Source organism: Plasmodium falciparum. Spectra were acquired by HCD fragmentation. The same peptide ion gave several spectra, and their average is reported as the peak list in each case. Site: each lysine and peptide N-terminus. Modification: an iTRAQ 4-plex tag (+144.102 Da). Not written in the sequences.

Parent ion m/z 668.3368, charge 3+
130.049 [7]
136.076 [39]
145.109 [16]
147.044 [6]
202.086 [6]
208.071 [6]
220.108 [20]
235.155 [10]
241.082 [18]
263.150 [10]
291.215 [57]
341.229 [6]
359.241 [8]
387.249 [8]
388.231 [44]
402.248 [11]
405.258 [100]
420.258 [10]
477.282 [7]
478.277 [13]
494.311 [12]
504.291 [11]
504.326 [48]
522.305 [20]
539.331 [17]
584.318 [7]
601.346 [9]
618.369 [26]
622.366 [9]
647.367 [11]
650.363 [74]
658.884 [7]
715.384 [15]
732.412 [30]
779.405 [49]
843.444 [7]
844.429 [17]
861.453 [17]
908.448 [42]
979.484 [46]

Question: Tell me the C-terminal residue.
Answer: The residue is lysine (K).

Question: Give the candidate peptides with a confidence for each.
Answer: LTYQEEAYENNVNK (high, 99%)

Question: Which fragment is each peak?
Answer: {"136.076": "immonium Y", "145.109": "whole tag", "291.215": "y1", "341.229": "b2-H2O", "359.241": "b2", "387.249": "y2-H2O", "388.231": "y2-NH3", "405.258": "y2", "494.311": "a3", "504.291": "b3-H2O", "504.326": "y3", "522.305": "b3", "601.346": "y4-NH3", "618.369": "y4", "622.366": "a4", "650.363": "b4", "715.384": "y5-NH3", "732.412": "y5", "779.405": "b5", "843.444": "y6-H2O", "844.429": "y6-NH3", "861.453": "y6", "908.448": "b6", "979.484": "b7"}

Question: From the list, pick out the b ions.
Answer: b2, b3, b4, b5, b6 and b7.